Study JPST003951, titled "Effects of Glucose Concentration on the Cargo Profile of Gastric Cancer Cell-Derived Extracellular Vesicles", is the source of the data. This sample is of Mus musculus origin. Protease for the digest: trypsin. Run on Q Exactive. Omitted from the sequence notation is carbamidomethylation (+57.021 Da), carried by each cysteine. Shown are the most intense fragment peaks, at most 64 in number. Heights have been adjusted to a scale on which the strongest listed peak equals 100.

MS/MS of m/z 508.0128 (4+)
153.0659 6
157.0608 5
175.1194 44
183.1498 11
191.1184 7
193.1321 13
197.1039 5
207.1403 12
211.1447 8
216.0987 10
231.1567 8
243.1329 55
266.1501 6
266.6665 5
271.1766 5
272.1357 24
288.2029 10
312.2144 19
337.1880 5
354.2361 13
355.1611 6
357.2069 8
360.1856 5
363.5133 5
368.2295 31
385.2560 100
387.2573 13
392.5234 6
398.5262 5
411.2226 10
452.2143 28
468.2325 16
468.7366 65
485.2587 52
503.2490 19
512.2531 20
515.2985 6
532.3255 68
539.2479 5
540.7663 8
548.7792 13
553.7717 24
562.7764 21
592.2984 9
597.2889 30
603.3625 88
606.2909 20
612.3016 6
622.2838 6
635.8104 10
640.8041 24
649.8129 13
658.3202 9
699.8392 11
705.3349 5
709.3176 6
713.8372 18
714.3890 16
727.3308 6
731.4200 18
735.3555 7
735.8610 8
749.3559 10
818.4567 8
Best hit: GRRDPPAADSTSSQAFPLR (almost certain)
Modifications: none; Calculated monoisotopic mass: 2028.0137 Da; Precursor error: +4.1 ppm; Bond coverage: 12 of 18; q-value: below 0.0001; Organism: Mus musculus; Precursor neutral mass: 2028.022 Da; Order not fixed by the main ion series: G1-D4, P5-A8
Peak annotations: 385.26 -> y3; 603.36 -> y5; 532.33 -> y4; 468.74 -> b9^2+; 243.13 -> b4^2+; 485.26 -> b4; 175.12 -> y1; 368.23 -> y3-NH3; 597.29 -> b12-H2O^2+; 452.21 -> PPAAD internal; 272.14 -> RD internal; 553.77 -> b11-H2O^2+; 640.80 -> b13-H2O^2+; 562.78 -> b11^2+; 512.25 -> b10^2+; 606.29 -> b12^2+; 503.25 -> b10-H2O^2+; 713.84 -> b14^2+; 731.42 -> y6; 714.39 -> y6-NH3; 468.23 -> b4-NH3; 193.13 -> y3^2+; 649.81 -> b13^2+; 183.15 -> PL-CO internal; 749.36 -> b15^2+; 411.22 -> b8^2+; 288.20 -> y2; 216.10 -> SQ internal; 211.14 -> PL internal; 818.46 -> y7; 355.16 -> PAAD internal; 515.30 -> y4-NH3; 266.15 -> PPA internal; 266.67 -> y4^2+; 271.18 -> y2-NH3; 197.10 -> b2-NH3; 337.19 -> PPAA internal; 539.25 -> PPAADS internal